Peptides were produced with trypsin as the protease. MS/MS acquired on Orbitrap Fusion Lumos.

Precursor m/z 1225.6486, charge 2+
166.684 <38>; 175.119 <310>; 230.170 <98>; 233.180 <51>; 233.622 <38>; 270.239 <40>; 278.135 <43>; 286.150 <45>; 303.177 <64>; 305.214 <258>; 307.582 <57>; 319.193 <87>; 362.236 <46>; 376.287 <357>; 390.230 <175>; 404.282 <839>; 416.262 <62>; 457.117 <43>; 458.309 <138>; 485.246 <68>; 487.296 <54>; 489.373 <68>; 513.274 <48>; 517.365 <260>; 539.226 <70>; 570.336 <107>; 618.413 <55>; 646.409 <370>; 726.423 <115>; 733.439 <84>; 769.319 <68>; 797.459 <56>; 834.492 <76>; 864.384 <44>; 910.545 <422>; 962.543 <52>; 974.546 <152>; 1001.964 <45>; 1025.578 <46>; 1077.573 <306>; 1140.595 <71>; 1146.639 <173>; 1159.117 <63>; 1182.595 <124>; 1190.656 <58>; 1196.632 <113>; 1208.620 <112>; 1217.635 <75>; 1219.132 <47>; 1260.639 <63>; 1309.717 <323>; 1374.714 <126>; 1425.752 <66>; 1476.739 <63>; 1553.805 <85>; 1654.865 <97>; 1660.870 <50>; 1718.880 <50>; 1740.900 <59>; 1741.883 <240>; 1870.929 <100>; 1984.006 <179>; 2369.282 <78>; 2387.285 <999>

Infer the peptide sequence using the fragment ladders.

Neutral precursor mass: 2449.283 Da, from m/z 1225.6486 at charge 2+.

y ions, from the C-terminus, starting at water plus a proton (19.018):
y1 175.119: +156.101 = R
y2 303.177: +128.058 = Q
y3 416.262: +113.085 = L/I
y4 487.296: +71.034 = A
y 974.546: +487.250 = a gap of unknown composition
y 1260.639: +286.093 = a gap of unknown composition
The whole peptide (MH+) lies 1189.65 above the last y ion, matching a gap of unknown composition

Here is the b series, read from the N-terminus and starting from a proton (1.007):
b1 404.282: +403.275 = V with the terminal +304.21
b2 517.365: +113.083 = L/I
b3 646.409: +129.044 = E
b4 733.439: +87.030 = S
b5 834.492: +101.053 = T
b6 962.543: +128.051 = Q
b7 1077.573: +115.030 = D
b8 1190.656: +113.083 = L/I
b 1476.739: +286.083 = a gap of unknown composition
b 1660.870: +184.131 = a gap that could be A + L/I

Across the two ladders, b 1660.870 to the complement of y 487.296: 303.13 = a gap that could be M(+15.99) + R

Putting the steps together: [TMTpro]-VLESTQDL{286.083}{184.131}{303.13}ALQR. This is not a full sequence. Each L may be isoleucine.

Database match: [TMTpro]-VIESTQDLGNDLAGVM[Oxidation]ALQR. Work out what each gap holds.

Gap 286.083 -> GND (286.091)
Gap 184.131 -> LA (184.121)
Gap 303.13 -> GVM[Oxidation] (303.125)
Total: 2449.281 Da calculated, 2449.283 Da from the precursor.

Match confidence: firm, 99%
Fragment matches: 404.282 [b_1]; 910.545 [y_9-64]; 646.409 [b_3]; 376.287 [a_1]; 1309.717 [y_13-64]; 175.119 [y_1]; 1077.573 [b_7]; 517.365 [b_2]; 305.214 [intact tag]; 974.546 [y_9]; 726.423 [y_7-64]; 1196.632 [y_12-64]; 570.336 [y_5-64]; 733.439 [b_4]; 834.492 [b_5]; 489.373 [a_2]; 303.177 [y_2]; 1476.739 [b_11]; 1260.639 [y_12]; 416.262 [y_3]; 1190.656 [b_8]; 797.459 [y_8-64]; 618.413 [a_3]; 487.296 [y_4]; 962.543 [b_6]; 1660.870 [b_13]; 1025.578 [y_10-64]; 286.150 [y_2-17]